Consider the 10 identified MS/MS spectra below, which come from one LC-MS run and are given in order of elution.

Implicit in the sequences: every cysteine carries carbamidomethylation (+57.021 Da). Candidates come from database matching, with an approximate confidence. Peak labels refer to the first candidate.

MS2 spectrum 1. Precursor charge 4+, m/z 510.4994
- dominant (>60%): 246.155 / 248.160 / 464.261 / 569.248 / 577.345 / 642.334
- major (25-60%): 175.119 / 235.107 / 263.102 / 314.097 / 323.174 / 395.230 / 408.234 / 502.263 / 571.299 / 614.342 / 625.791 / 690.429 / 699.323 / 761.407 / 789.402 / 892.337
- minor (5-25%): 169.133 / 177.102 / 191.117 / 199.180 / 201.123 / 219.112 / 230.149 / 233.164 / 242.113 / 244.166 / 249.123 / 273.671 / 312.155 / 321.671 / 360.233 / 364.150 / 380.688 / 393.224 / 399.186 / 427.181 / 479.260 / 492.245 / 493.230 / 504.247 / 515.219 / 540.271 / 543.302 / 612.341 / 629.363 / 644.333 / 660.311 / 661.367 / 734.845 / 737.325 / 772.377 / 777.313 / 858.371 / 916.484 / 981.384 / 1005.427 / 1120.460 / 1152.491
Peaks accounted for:
246.155	y2
569.248	y9++
642.334	b6
625.791	y10++
789.402	b7
571.299	b5
614.342	a6
323.174	y5++
699.323	y11++
761.407	a7
408.234	b4
175.119	y1
772.377	b7-NH3
543.302	a5
1005.427	y8-NH3
380.688	y6++
321.671	b6++
734.845	y12++
515.219	internal-DDQR
1120.460	y9-NH3
858.371	y7-NH3
Sequences that fit:
* RPPGYAFIDFDDQRDAR - 99%

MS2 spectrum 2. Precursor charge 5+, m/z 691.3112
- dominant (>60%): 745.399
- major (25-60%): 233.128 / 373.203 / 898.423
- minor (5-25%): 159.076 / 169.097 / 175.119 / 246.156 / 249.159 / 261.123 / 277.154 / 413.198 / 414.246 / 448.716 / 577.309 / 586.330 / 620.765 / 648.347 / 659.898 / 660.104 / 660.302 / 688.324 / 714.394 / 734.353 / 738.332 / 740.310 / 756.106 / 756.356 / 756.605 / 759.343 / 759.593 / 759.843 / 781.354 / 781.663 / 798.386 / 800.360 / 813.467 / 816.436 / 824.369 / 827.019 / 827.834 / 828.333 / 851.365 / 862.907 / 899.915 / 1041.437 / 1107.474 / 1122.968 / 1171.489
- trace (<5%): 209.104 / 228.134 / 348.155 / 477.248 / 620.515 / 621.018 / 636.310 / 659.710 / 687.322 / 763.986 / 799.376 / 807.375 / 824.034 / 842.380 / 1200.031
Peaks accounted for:
745.399	y7
373.203	y7++
800.360	y21+++
816.436	y8
414.246	y4
648.347	y6
577.309	y5
159.076	b2
824.369	y22+++ M+1
175.119	y1
246.156	y2
1200.031	y21++
842.380	y15++
348.155	internal-PYS
477.248	y9++
824.034	y22+++
228.134	a3
Sequences that fit:
* SAPYSSGPVHAPESTWDHDMFAEHAPAYPAAR - 90%

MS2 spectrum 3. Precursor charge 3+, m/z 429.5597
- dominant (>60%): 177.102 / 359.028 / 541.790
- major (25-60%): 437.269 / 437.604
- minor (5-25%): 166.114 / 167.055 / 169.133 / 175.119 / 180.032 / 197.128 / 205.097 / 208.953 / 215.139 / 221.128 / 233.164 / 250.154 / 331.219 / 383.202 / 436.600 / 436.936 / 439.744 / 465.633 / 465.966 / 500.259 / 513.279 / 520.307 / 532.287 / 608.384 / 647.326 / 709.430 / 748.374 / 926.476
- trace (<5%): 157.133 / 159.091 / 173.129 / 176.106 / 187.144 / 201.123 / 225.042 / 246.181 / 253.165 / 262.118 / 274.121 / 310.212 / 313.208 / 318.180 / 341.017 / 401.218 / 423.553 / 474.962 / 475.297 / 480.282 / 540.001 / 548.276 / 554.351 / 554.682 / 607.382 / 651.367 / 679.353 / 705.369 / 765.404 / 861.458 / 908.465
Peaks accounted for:
541.790	y9++
177.102	a2
175.119	y1
205.097	b2
439.744	y7++
331.219	y2
197.128	internal-LT-H2O
748.374	y6-NH3
513.279	y8++
647.326	y5-NH3
383.202	y6++
166.114	y2++
500.259	y4-NH3
215.139	internal-LT
262.118	b3
765.404	y6
318.180	internal-GFL
423.553	precursor-H2O+++
313.208	y2-H2O
861.458	y7-NH3
187.144	internal-LT-CO
Sequences that fit:
* GFGFLTFADRR - 99%

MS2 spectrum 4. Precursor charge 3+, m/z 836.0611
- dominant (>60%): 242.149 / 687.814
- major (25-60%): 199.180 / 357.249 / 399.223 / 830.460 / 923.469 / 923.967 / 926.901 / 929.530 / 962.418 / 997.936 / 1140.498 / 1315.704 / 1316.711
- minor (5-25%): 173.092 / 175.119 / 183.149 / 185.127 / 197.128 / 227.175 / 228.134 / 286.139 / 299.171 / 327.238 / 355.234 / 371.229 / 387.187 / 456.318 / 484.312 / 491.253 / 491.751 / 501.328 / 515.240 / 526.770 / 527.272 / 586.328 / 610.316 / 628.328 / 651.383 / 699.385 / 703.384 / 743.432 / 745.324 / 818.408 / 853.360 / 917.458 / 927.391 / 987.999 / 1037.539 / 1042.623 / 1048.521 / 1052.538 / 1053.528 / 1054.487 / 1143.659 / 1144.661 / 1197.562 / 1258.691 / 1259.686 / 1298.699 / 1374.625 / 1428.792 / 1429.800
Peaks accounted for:
687.814	y12++
997.936	y18++
199.180	a2
1140.498	y21++
962.418	y17++
399.223	b4
926.901	y16++
286.139	internal-LGD
1054.487	y19++
745.324	y13++
227.175	b2
853.360	y15++
501.328	y4
818.408	y7
1374.625	y12
703.384	y6
175.119	y1
371.229	a4
Sequences that fit:
* LLGDIAAFTDDPSEQDDSDARVR - 99%

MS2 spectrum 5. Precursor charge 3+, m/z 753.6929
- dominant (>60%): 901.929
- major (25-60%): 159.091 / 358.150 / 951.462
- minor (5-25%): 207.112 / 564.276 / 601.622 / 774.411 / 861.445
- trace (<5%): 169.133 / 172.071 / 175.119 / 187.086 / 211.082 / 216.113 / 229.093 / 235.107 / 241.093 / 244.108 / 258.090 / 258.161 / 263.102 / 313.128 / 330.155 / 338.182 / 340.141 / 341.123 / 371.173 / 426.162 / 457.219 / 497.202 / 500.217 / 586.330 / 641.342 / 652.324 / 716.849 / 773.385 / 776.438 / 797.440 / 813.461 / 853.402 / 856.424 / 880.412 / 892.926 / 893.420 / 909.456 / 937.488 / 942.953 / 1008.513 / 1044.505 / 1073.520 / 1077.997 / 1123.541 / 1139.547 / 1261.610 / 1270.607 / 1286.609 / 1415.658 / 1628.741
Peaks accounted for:
901.929	y14++
358.150	b3
159.091	imm W
951.462	y15++
853.402	y13++
893.420	y14-NH3++
175.119	y1
457.219	b4
341.123	b3-NH3
652.324	y10++
330.155	a3
773.385	y12++
244.108	internal-GW
172.071	b2
1044.505	y16++
258.090	internal-PC
338.182	y2
716.849	y11++
371.173	internal-PCL
340.141	b3-H2O
797.440	y6
909.456	y7-NH3
500.217	internal-PCLE
892.926	y14-H2O++
942.953	y15-NH3++
216.113	internal-GW-CO
1415.658	y11-NH3
641.342	y5
1286.609	y10-NH3
1139.547	y9-NH3
Sequences that fit:
* NGWVPCLEFETERGFVYR - 99%

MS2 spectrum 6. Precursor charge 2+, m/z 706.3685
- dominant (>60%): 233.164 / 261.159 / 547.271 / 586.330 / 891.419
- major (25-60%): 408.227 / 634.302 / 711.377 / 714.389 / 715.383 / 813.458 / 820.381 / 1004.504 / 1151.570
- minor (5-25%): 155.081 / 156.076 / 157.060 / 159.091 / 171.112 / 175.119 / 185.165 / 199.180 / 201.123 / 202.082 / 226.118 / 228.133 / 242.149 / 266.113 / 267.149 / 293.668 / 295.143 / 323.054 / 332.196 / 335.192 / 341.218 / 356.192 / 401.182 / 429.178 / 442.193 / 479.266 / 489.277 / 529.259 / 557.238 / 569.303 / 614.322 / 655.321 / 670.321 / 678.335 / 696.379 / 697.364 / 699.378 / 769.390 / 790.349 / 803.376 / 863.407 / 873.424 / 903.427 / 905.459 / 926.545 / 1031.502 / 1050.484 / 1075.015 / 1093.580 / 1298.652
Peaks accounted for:
261.159	b2
891.419	y8
233.164	a2
547.271	y5
820.381	y7
634.302	y6
408.227	b3
1004.504	y9
1151.570	y10
159.091	imm W
697.364	precursor-H2O++
332.196	internal-FIA
295.143	internal-FF
479.266	internal-FFIA
335.192	y3
267.149	internal-FF-CO
529.259	y5-H2O
Sequences that fit:
* IFFIAWSPDTSK - 99%

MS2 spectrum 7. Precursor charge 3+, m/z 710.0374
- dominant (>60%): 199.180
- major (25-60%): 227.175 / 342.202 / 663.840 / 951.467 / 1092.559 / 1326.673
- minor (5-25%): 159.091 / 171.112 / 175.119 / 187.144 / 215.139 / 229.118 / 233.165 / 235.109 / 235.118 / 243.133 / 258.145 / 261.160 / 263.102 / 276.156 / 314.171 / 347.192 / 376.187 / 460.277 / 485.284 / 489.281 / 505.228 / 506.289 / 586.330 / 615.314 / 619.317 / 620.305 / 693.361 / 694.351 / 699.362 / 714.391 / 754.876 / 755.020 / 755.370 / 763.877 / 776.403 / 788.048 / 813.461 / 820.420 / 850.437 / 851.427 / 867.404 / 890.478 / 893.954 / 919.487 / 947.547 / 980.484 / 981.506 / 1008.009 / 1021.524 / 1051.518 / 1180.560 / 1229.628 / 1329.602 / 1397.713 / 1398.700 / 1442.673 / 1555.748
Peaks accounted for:
199.180	a2
1326.673	y12
951.467	y17++
663.840	y12++
227.175	b2
342.202	b3
1092.559	y10
376.187	internal-LDF
263.102	internal-DF
615.314	y11++
1021.524	y9
893.954	y16++
820.420	y15++
699.362	y13++
347.192	y3
755.370	y14-NH3++
505.228	internal-DFLE
276.156	y2
763.877	y14++
890.478	y8
1229.628	y11
1008.009	y18++
235.118	internal-PH
215.139	internal-LE-CO
243.133	internal-LE
258.145	y2-H2O
233.165	internal-FL-CO
1397.713	y13
235.109	internal-DF-CO
754.876	y14-H2O++
460.277	y4
314.171	internal-LEA
261.160	internal-FL
1555.748	b14
229.118	internal-LD
Sequences that fit:
* LLDFLEAPHAMTSELLAEK - 99%

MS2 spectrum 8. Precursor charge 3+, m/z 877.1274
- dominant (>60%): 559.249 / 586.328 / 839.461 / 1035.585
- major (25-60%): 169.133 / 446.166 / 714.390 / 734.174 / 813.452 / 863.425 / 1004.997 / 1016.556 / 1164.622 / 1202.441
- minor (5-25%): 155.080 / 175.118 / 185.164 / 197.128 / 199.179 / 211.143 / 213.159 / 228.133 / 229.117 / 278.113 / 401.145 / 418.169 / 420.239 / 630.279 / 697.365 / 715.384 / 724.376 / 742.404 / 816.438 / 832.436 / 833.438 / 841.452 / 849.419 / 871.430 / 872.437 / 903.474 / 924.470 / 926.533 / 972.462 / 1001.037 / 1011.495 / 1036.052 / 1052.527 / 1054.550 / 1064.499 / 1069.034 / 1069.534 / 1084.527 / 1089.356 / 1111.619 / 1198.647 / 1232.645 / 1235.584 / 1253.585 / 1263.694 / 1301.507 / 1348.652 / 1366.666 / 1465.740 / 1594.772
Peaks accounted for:
839.461	y7
559.249	b5
1035.585	y9
446.166	b4
1164.622	y10
1263.694	y11
1253.585	b12
1348.652	b13-H2O
1465.740	b14
1366.666	b13
1594.772	b15
630.279	b6
742.404	y6
1235.584	b12-H2O
420.239	y7++
1011.495	b10-H2O
871.430	precursor-NH3+++
1036.052	y19++
972.462	b9
418.169	a4
724.376	b14-H2O++
Sequences that fit:
* [Gln->pyro-Glu]-QGYNLATQLGHSIVEPVPSLFTFK - 90%

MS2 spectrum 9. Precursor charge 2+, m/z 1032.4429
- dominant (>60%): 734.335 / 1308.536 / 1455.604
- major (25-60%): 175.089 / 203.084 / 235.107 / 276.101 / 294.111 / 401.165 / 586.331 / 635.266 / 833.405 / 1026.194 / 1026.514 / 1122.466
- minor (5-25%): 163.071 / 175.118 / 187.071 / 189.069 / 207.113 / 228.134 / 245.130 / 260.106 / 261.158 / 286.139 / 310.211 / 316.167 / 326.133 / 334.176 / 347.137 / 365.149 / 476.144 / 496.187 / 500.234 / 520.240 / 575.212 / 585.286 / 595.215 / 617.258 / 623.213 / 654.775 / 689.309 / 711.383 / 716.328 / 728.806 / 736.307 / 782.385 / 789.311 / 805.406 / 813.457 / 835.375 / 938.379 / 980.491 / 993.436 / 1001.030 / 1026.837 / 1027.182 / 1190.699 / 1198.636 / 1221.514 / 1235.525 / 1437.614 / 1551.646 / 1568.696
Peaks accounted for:
1308.536	b12
1455.604	b13
734.335	b7
833.405	b8
203.084	internal-MA
235.107	b2
294.111	y3
635.266	b6
175.089	internal-MA-CO
1122.466	b10
276.101	y3-H2O
401.165	internal-VGED
1568.696	b14
207.113	a2
260.106	internal-VC
476.144	internal-CEGE
189.069	internal-MG
334.176	b3
365.149	y4
993.436	b9
520.240	b5
286.139	internal-VGE
716.328	b7-H2O
163.071	y2
347.137	y4-H2O
617.258	b6-H2O
245.130	internal-LM
261.158	internal-FL
496.187	y5
805.406	a8
316.167	b3-H2O
187.071	internal-GE
Sequences that fit:
* AYVGEDVVCEGEFLMAMGS - 99%

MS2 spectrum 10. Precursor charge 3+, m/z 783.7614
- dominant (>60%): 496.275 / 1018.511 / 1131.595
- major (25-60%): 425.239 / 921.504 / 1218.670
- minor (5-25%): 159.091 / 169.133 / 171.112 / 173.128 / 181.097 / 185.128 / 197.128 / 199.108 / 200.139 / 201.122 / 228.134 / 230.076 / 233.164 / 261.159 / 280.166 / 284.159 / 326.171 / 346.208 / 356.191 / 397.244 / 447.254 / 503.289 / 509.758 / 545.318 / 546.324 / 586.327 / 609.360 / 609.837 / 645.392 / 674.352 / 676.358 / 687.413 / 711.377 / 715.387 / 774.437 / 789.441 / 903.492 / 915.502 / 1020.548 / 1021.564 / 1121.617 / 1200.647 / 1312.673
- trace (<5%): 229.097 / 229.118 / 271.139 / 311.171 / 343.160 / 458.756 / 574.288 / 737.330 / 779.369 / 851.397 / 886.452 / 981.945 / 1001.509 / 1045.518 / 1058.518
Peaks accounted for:
1018.511	b8
1131.595	b9
1218.670	y12
921.504	y9
676.358	b5
645.392	y7
546.324	y6
774.437	y8
1121.617	y11
789.441	b6
609.837	y12++
181.097	internal-PT-H2O
171.112	internal-PT-CO
447.254	y5
199.108	internal-PT
201.122	y2-NH3
509.758	b8++
228.134	internal-IN
346.208	y4
230.076	internal-ND
903.492	b7
233.164	internal-LF-CO
1312.673	b11-NH3
200.139	y2-H2O
326.171	internal-DLP
545.318	b4
715.387	y14-NH3++
261.159	internal-LF
229.118	internal-DL
574.288	internal-PTVFE
886.452	b7-NH3
343.160	internal-IND
Sequences that fit:
* RLFQMINDLPTVFEVVTGAAK - 99%

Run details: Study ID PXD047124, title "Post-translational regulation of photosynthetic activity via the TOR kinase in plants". The material is from Nicotiana benthamiana. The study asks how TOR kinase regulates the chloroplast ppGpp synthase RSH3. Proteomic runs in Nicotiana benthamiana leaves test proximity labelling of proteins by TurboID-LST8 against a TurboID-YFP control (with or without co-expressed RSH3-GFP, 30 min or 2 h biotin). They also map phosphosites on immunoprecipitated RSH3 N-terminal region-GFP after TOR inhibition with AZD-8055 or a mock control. Agroinfiltrated leaves; biotin-labelled proteins enriched on streptavidin beads, or GFP-fusions immunoprecipitated with anti-GFP nanobody beads; on-bead or S-trap trypsin digestion; C18 nanoLC, Q Exactive Plus positive mode, top-10 DDA. The sample: material: leaf; treatment: vehicle (DMSO). Enzyme: trypsin. These are HCD spectra.